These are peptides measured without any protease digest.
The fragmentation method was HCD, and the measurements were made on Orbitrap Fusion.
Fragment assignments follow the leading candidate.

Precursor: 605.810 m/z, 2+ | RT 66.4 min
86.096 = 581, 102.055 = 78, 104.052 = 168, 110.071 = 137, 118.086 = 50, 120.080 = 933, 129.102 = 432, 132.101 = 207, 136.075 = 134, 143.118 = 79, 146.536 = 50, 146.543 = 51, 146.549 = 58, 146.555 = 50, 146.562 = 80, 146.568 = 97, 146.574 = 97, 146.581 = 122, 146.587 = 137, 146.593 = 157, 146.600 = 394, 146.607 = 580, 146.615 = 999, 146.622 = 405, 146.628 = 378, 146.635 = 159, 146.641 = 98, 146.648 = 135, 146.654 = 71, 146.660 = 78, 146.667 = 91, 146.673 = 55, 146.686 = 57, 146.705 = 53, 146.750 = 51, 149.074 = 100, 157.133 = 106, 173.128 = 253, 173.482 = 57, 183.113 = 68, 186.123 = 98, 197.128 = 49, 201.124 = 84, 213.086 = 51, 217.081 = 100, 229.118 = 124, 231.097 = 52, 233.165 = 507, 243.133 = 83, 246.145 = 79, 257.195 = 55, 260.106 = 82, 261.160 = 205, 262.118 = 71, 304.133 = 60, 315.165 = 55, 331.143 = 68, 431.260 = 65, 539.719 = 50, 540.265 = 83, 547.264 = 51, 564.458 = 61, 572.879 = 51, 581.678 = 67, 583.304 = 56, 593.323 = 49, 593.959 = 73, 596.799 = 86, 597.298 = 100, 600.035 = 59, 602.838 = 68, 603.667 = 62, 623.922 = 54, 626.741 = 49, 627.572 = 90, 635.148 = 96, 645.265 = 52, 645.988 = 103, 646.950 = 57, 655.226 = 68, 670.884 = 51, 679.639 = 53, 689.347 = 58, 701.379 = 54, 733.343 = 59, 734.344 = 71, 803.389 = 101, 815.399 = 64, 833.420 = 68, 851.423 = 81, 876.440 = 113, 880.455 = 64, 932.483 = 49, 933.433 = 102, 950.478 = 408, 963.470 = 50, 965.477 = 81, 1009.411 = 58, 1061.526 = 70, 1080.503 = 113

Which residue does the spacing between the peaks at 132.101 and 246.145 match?
For a gap of 114.044, the match is asparagine (N), with residue mass 114.043.

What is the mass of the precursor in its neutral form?
1209.605 Da, which is the difference m/z − 1.00728 multiplied by 2.

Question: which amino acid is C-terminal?
The residue is leucine or isoleucine (L/I).

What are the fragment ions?
132.101: y1+ +I, 246.145: y2+ +N, 431.260: y4+ +GK, 689.347: y6+ +EE, 803.389: y7+ +N, 261.160: b2+ +FL, 965.477: b8+, 540.265: b9++ +N, 229.118: y2-NH3+, 933.433: y8-NH3+, 233.165: a2+, 596.799: p-H2O++, 597.298: p-NH3++, 315.165: EGK internal, 86.096: Imm-L/I, 102.055: Imm-E, 120.080: Imm-F

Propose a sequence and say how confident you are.
- FLFNEEGKNI (99%)